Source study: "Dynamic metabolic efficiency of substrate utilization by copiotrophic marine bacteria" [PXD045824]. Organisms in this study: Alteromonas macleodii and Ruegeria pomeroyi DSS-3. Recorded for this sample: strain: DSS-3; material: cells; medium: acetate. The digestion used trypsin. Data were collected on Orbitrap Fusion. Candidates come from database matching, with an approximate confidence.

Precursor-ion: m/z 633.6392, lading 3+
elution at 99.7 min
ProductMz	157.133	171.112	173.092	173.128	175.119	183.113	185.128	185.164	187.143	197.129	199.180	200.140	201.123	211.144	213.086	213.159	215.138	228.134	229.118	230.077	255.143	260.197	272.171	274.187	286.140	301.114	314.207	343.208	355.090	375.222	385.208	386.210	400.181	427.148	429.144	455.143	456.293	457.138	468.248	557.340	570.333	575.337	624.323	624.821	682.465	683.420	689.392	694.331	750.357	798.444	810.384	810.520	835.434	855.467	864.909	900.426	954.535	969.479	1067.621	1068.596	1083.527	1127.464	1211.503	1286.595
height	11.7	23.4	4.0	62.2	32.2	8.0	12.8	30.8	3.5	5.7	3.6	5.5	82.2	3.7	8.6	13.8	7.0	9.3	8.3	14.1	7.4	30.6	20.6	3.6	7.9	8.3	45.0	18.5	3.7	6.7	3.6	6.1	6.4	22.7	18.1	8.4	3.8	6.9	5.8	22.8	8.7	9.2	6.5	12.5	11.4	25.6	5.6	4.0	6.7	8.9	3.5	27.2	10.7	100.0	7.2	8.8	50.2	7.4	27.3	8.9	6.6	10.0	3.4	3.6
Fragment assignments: 171.112 b2 | 260.197 y2 | 286.140 b3 | 375.222 y3 | 400.181 b4 | 575.337 y5 | 864.909 y16^2+ | 900.426 y17^2+ | 1083.527 y10 | 1211.503 b12
Likeliest peptide: VADNITAMSDGNLTVDLK with a sodium ion in place of a proton (+21.982 Da); the site is not settled [0.40]
Neutral mass: 1897.896 Da